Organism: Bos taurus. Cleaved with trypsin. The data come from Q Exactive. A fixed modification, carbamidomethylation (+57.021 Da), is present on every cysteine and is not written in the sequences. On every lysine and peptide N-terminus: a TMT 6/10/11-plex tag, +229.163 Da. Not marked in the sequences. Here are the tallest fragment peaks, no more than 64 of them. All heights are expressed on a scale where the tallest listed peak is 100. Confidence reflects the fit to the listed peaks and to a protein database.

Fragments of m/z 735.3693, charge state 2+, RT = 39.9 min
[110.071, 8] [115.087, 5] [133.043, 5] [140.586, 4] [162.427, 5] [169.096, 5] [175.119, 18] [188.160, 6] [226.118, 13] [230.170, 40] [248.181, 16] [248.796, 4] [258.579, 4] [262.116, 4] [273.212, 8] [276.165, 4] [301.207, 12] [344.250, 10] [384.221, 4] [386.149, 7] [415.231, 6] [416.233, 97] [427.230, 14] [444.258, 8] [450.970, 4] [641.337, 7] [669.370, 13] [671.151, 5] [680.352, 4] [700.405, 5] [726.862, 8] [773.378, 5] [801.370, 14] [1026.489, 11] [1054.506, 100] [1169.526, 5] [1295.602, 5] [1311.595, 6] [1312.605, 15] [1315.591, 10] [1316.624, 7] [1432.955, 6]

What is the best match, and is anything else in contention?
#1 ADPQCPQPATR - 0.99

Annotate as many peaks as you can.
- y1 +R, 175.119
- y2 +T, 276.165
- y4 +PA, 444.258
- y6 +PQ, 669.370
- y9 +PQC, 1054.506
- y10 +D, 1169.526
- b1 +A, 301.207
- b2 +D, 416.233
- b4 +PQ, 641.337
- b5 +C, 801.370
- b7 +PQ, 1026.489
- b10 +PAT, 1295.602
- y4-NH3, 427.230
- a1, 273.212
- a5, 773.378
- precursor-NH3(2+), 726.862
- int. PA, 169.096
- int. PQ, 226.118
- int. PQC, 386.149
- C(cam) immonium, 133.043
- tag ion, 230.170

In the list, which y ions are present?
y1, y2, y4, y6, y9 and y10.

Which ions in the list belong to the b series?
b1, b2, b4, b5, b7 and b10.

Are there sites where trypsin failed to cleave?
Zero missed sites.

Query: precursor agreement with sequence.
m/z calculated: 735.3721. Resulting error: -3.7 ppm.